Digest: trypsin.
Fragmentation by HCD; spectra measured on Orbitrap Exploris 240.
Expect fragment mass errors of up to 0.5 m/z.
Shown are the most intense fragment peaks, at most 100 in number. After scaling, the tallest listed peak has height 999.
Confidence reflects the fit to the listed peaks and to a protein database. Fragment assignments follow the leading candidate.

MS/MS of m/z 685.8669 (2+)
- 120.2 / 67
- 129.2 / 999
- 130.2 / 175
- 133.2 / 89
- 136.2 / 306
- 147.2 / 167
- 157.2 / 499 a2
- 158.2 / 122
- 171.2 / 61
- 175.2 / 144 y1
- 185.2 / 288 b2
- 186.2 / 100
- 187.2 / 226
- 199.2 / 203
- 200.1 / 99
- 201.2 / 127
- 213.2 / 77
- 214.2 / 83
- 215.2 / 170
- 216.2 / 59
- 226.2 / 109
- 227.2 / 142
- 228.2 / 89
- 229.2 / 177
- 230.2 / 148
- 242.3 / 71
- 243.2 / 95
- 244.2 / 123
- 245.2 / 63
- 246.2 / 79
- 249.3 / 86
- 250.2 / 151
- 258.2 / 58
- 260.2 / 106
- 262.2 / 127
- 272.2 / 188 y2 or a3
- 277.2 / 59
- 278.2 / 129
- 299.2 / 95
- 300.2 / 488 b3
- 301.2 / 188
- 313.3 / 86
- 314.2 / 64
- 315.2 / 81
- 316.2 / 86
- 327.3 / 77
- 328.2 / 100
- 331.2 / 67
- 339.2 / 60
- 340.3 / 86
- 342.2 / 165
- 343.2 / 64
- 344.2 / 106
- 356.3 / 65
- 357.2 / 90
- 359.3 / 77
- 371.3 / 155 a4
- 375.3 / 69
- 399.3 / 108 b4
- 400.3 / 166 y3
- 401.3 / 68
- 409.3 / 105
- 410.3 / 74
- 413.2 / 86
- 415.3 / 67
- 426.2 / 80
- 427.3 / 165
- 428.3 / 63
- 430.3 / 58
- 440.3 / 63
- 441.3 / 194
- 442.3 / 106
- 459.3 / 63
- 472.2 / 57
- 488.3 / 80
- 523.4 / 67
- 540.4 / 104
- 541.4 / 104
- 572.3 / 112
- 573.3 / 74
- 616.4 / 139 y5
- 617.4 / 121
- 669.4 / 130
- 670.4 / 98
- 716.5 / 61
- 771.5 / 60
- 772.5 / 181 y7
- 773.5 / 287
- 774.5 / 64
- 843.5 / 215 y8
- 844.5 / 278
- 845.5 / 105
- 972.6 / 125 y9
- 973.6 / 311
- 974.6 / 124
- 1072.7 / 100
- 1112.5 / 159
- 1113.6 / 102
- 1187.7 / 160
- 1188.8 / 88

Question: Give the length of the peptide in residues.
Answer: 13 amino acid residues.

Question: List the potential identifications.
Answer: AIDVEAGVSEKPR
Match probability: 99%

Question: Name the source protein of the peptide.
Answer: Uncharacterized protein (408347, A0A7M7R2M2), residues 397 to 409.